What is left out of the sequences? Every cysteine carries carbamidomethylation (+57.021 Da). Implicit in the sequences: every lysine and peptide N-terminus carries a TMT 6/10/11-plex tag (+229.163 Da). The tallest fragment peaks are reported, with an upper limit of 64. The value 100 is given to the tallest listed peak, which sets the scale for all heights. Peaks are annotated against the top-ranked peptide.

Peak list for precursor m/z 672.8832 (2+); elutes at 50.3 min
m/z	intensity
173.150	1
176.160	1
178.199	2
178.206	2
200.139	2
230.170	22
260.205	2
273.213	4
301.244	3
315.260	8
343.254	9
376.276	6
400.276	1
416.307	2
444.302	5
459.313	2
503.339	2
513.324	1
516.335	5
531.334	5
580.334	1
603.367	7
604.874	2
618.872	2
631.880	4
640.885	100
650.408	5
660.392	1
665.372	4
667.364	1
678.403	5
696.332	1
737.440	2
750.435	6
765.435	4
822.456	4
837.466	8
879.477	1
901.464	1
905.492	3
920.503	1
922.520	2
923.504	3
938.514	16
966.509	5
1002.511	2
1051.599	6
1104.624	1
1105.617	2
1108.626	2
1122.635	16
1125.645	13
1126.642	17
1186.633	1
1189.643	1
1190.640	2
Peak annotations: y1 +K = 376.276 | y3 +GM[Oxidation] = 580.334 | y4 +S = 667.364 | y6 +SF = 901.464 | y7 +T = 1002.511 | b1 +L = 343.254 | b2 +T = 444.302 | b3 +S = 531.334 | b4 +F = 678.403 | b5 +S = 765.435 | b6 +G = 822.456 | y2-CH4SO = 459.313 | y3-CH4SO = 516.335 | y4-CH4SO = 603.367 | y5-CH4SO = 750.435 | y6-CH4SO = 837.466 | y7-CH4SO = 938.514 | b3-H2O = 513.324 | b4-H2O = 660.392 | b7-CH4SO = 905.492 | a1 = 315.260 | a2 = 416.307 | a3 = 503.339 | a4 = 650.408 | a5 = 737.440 | precursor-CH4SO^2 = 640.885 | cleaved tag = 230.170
Rank 1: LTSFSGM[Oxidation]K (prob. 99%)
Modifications: oxidation on M7 | Formula: C54[13C]8H103N11[15N]2O17S | Calculated mass: 1343.7525 Da | Precursor mass error: -0.5 ppm | Protein's organism: Mus musculus | Order not shown by the fragments: none

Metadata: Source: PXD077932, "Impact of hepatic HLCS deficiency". This sample is of Mus musculus origin. Sample conditions: run type: fraction series; material: liver; genotype: Hlcs floxed; time: 24 h fasted; tmt mix: eGFP-injected control and iCre-injected Hlcs liver knockout; fraction: 12. The peptides result from digestion with trypsin. Fragmentation: HCD; instrument: Orbitrap Fusion Lumos.